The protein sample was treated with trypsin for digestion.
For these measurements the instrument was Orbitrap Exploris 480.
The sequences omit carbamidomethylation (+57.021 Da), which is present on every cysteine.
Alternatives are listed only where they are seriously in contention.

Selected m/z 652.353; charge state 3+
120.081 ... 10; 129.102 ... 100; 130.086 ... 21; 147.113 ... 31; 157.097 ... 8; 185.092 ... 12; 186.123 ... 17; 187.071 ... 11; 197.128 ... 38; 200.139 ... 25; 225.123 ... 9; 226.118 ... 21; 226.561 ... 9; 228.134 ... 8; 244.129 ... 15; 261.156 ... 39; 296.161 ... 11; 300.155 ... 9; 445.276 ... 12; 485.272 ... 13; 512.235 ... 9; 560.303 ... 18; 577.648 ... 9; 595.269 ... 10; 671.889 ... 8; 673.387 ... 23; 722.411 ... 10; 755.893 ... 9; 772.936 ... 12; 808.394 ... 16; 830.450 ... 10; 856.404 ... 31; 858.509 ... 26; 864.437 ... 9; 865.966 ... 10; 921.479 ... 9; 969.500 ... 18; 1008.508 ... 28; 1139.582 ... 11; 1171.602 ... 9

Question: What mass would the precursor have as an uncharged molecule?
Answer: The neutral mass is 1954.037 Da, from (m/z − 1.00728) × 3.

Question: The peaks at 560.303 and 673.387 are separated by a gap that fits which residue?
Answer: Subtraction gives 113.084, which matches the residue mass of leucine or isoleucine (L/I) (113.084).

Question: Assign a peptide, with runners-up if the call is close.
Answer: [Gln->pyro-Glu]-QIADTTKDLQGKIDAINK
Confidence: 99%

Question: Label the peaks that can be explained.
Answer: 147.113 y1, 261.156 y2, 445.276 y4, 560.303 y5, 673.387 y6, 858.509 y8, 671.889 y12 2+, 722.411 y13 2+, 772.936 y14 2+, 830.450 y15 2+, 865.966 y16 2+, 577.648 y16 3+, 225.123 b2, 296.161 b3, 512.235 b5, 856.404 b8, 755.893 b14 2+, 129.102 y1-H2O, 130.086 y1-NH3, 244.129 y2-NH3, 485.272 y9-NH3 2+, 595.269 b6-H2O, 197.128 a2, 186.123 GK internal, 187.071 AD internal, 200.139 IN-CO internal, 228.134 IN internal, 300.155 IAD internal